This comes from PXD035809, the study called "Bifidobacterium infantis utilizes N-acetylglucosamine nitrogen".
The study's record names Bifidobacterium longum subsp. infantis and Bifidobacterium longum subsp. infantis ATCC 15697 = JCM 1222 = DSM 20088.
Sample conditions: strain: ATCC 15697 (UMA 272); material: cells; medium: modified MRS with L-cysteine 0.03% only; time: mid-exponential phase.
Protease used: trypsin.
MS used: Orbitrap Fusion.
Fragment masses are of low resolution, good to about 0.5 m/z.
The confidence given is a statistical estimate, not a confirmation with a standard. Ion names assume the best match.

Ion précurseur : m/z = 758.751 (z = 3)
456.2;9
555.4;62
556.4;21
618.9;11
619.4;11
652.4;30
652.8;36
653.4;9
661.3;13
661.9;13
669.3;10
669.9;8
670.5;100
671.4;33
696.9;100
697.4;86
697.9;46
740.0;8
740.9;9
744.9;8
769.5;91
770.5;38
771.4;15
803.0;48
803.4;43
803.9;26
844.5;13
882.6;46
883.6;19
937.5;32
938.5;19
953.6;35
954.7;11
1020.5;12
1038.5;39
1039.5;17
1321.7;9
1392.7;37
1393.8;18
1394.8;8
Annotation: y5 at 555.4, y6 +D at 670.5, y7 +V at 769.5, y8 +I at 882.6, y9 +A at 953.6, y12^2+ +PSV at 618.9, y13^2+ +T at 669.3, b8 at 937.5, b9 +T at 1038.5, b12 +PSV at 1321.7, b12^2+ at 661.3, b13 +A at 1392.7, b13^2+ at 696.9, b15^2+ +IV at 803.0, b9-H2O at 1020.5, b12-H2O^2+ at 652.4, y5 isotope at 556.4, y6 isotope at 671.4, y7 isotope at 770.5, y8 isotope at 883.6, b8 isotope at 938.5, y9 isotope at 954.7, b9 isotope at 1039.5, b13 isotope at 1393.8
Putative peptide: YPITDYALTPSVAIVDPVLAR (prob. 90%)
Formula: C106H168N24O31
Theoretical neutral mass: 2273.2307 Da
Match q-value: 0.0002
Measured neutral mass: 2273.231 Da
Residues the ladder does not order: Y1-L8, P10-V12, P17-R21